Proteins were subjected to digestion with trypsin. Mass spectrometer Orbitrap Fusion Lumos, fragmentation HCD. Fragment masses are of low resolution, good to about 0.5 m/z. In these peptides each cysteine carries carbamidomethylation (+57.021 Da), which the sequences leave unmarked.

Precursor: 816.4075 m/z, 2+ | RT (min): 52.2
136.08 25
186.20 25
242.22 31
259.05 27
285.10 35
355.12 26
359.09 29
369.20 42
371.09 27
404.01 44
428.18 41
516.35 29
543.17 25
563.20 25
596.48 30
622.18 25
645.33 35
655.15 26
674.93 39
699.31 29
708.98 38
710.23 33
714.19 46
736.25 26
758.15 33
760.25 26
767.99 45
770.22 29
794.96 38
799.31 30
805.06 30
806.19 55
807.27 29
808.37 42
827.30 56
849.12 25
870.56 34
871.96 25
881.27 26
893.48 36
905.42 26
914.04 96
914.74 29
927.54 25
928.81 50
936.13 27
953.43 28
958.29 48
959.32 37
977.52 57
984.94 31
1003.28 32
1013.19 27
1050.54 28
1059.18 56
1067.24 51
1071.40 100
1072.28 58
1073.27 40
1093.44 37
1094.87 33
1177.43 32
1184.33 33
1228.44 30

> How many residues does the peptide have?
Its length is 15 residues.

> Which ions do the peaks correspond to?
  136.08 imm. Y
  242.22 y2
  285.10 b3
  543.17 y5 or b5-H2O
  770.22 y7
  827.30 y8
  958.29 y9
  959.32 y9 M+1
  1071.40 y10
  1072.28 y10 M+1
  1184.33 y11

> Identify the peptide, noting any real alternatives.
GLNYIIMGQVGEDGR[+10.0083]
ID confidence: 99%
Alternative assignments: none

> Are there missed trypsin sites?
No, none.

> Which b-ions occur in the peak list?
b3.

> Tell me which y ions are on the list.
y2, y7, y8, y9, y10 and y11.